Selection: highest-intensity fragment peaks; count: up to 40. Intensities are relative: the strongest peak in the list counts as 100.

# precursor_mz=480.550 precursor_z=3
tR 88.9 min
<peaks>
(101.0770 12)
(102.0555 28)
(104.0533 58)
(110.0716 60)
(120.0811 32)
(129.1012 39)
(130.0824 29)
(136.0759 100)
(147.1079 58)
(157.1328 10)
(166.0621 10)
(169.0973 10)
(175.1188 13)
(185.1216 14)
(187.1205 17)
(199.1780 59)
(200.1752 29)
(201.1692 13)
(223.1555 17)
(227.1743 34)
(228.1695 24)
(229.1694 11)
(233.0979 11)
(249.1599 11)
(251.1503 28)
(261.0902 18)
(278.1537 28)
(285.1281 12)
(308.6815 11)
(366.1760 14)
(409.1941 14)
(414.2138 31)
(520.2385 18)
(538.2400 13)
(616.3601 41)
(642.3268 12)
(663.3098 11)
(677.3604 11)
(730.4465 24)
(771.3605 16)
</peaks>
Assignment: YIHIDEMEMMK
P(correct): 99%
Could also be: none close
Modifications: none | Formula: C62H98N14O19S3 | Theoretical neutral mass: 1438.6295 Da | Cleavages seen: 6 of 10 | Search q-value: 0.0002 | Protein match: Heat shock protein 105 kDa (HSPH1, A0A8V0XZA9) | Order taken from the database: Y1-H3, I4-D5, M10-K11
Labelled peaks:
Imm-E: 102.0555
Imm-M: 104.0533
Imm-H: 110.0716
y1-H2O: 129.1012
Imm-Y: 136.0759
a2: 249.1599
y2: 278.1537
int. HID: 366.1760
y3: 409.1941
b3: 414.2138
y4: 538.2400
b5: 642.3268
b6: 771.3605

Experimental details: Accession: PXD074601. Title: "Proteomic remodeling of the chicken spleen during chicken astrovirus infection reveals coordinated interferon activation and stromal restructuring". This sample is of Gallus gallus origin. Peptides were produced with trypsin as the protease. Recorded on Q Exactive.